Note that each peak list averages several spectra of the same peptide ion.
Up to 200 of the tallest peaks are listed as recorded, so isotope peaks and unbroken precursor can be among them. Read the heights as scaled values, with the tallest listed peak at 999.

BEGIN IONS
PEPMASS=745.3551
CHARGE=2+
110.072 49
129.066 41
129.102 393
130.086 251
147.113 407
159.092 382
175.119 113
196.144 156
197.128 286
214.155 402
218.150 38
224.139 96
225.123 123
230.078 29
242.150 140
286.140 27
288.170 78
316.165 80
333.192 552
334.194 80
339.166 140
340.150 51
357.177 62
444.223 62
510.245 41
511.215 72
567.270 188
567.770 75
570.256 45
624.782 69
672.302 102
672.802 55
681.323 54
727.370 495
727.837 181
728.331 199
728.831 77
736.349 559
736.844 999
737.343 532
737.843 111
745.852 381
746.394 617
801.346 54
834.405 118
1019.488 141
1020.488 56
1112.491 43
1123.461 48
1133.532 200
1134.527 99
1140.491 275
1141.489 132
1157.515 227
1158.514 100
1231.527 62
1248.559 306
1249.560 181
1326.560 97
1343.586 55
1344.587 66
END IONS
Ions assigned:
736.844 → prec-NH3^2
736.349 → prec-H2O^2
333.192 → y2
737.343 → prec-NH3^2 iso1
147.113 → y1
214.155 → a2
129.102 → y1-H2O
159.092 → imm. W
1248.559 → y10
1140.491 → b10-NH3
130.086 → y1-NH3
1157.515 → b10
1133.532 → y9
567.270 → y9^2
1249.560 → y10 iso1
1019.488 → y8
242.150 → b2
339.166 → b3-H2O
1141.489 → b10-NH3 iso1
225.123 → b2-NH3
834.405 → y6
737.843 → prec-NH3^2 iso2
672.302 → b11^2
1158.514 → b10 iso1
1134.527 → y9 iso1
1326.560 → b11-NH3
224.139 → b2-H2O
316.165 → y2-NH3
334.194 → y2 iso1
567.770 → y9^2 iso1
511.215 → b5-NH3
624.782 → y10^2
1344.587 → b11 iso1
1231.527 → y10-NH3
444.223 → y3-H2O
357.177 → b3
1020.488 → y8 iso1
672.802 → b11^2 iso1
1343.586 → b11
681.323 → y11^2
340.150 → b3-NH3
570.256 → b10-H2O^2
510.245 → y8^2
230.078 → DN internal
Peptide candidates:
1) QLDNGQSREEWK (99%)
Modifications: none
Chemical formula: C62H96N20O23
Explained intensity: 74%
Bonds covered: 7 of 11
From protein: Aspartate-semialdehyde dehydrogenase (asd, P0A9Q9)
Protein positions: 233-244
Stretches of unproven order: G5-Q6, S7-E10

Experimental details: The sample under study is from Escherichia coli. The data were collected using HCD fragmentation.